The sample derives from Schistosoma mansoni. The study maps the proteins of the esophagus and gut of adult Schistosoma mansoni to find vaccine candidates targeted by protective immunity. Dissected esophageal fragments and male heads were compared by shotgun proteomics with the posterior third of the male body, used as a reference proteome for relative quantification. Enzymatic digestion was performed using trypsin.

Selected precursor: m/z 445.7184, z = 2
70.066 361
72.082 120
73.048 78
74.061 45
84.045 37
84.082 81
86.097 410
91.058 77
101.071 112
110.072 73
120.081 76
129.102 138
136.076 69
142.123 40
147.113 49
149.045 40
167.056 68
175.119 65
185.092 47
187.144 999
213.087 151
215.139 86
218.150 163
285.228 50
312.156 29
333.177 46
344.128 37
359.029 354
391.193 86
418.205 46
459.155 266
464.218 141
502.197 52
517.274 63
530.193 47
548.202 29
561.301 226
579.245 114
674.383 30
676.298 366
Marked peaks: 187.14 [a2], 86.10 [L/I immonium], 676.30 [y6], 70.07 [P immonium], 459.16 [internal PDMD], 218.15 [y2], 213.09 [internal PD], 464.22 [y4], 129.10 [y1-H2O], 579.25 [y5], 215.14 [b2], 84.08 [K-NH3 immonium], 147.11 [y1], 185.09 [internal PD-CO], 530.19 [internal PDMDA], 333.18 [y3], 74.06 [a1], 344.13 [internal PDM]
Sequence: TIPDMDAK
How sure: 99%
Precursor error: +0.8 ppm | Backbone bonds with an ion: 6 of 7 | Observed mass: 889.422 Da | Order taken from the database: T1-I2